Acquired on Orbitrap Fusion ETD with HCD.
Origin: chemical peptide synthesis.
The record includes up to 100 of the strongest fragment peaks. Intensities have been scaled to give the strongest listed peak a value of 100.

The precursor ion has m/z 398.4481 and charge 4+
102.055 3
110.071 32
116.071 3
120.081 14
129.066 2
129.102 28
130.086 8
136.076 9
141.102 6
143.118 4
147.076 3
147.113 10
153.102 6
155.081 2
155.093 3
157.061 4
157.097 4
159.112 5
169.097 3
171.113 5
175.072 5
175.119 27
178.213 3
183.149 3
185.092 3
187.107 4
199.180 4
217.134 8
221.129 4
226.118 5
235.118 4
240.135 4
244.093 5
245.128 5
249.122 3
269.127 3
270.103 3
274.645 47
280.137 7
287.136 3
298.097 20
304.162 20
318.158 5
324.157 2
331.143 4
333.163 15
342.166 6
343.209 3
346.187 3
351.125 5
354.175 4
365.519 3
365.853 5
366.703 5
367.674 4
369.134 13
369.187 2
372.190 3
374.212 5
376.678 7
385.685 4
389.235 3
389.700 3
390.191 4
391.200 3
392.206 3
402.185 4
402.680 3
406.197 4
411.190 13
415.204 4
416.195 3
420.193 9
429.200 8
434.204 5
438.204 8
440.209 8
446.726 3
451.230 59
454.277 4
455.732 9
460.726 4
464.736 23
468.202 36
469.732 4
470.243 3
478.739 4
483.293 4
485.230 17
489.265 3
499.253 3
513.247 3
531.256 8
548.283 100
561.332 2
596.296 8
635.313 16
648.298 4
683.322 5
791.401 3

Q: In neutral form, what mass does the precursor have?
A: Neutral mass = 4 × (m/z − 1.00728) = 1589.763 Da.

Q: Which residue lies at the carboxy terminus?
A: Arginine, written R.

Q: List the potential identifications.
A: HC[+57.0215]AVKSSSVSPFER
Reliability: secure, 99%

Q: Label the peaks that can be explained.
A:
ion	m/z
y1	175.119
y2	304.162
y3	451.230
y3(2+)	226.118
y4	548.283
y4(2+)	274.645
y5	635.313
y5(2+)	318.158
b2	298.097
b3	369.134
b4	468.202
b5	596.296
b6	683.322
b6(2+)	342.166
b7(2+)	385.685
b8(2+)	429.200
b9(2+)	478.739
y2-NH3	287.136
y3-NH3	434.204
y4-NH3	531.256
b3-H2O	351.125
b6-H2O(2+)	333.163
b7-H2O(2+)	376.678
b8-H2O(2+)	420.193
b9-H2O(2+)	469.732
b10-H2O(2+)	513.247
a2	270.103
a4	440.209
internal-AV-CO	143.118
internal-SS-CO	147.076
internal-SS-H2O	157.061
internal-SP-CO	157.097
internal-SV-CO	159.112
internal-SV-H2O	169.097
internal-AV	171.113
internal-SS	175.072
internal-SP	185.092
internal-SV	187.107
internal-PF-CO	217.134
internal-PF	245.128
internal-C[+57.0215]AV	331.143
imm(E)	102.055
imm(H)	110.071
imm(F)	120.081

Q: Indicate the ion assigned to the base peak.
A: m/z 548.283 is y4: the last 4 residues (PFER), charge 1+.

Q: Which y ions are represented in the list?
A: y1, y2, y3, y4 and y5.